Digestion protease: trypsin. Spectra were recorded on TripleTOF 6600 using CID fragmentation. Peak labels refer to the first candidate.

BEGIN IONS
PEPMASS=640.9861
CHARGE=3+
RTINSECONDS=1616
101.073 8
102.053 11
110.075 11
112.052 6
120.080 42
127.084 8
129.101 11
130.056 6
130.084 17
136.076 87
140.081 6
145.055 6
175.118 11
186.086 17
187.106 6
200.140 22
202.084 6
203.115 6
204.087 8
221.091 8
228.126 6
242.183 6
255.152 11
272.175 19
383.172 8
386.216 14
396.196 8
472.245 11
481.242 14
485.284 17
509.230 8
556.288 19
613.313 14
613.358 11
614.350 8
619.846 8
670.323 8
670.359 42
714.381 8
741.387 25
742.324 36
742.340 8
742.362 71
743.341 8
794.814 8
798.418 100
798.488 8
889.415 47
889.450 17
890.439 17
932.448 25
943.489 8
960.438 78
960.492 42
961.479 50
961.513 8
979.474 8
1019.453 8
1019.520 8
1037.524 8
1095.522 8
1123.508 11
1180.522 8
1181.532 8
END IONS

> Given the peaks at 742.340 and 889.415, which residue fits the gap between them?
The separation is 147.075, consistent with phenylalanine (F) at residue mass 147.068.

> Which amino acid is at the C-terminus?
R (arginine).

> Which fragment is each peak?
102.053 -> imm(E) | 120.080 -> b2-NH3++ | 136.076 -> imm(Y) | 175.118 -> y1 | 186.086 -> internal NA | 221.091 -> internal YG | 272.175 -> y2 | 386.216 -> y3 | 481.242 -> y9++ | 485.284 -> y4 | 556.288 -> b5 | 613.313 -> b6 | 670.359 -> y6 | 741.387 -> y7 | 742.340 -> b7 | 798.418 -> y8 | 889.415 -> b8 | 932.448 -> a9 | 960.438 -> b9 | 961.479 -> y9 | 1095.522 -> a10 | 1123.508 -> b10 | 1180.522 -> b11 | 1181.532 -> b11 isotope

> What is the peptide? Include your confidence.
RVNADGEFAYGAGQVNPR
Est. probability: 99%
Competing matches: -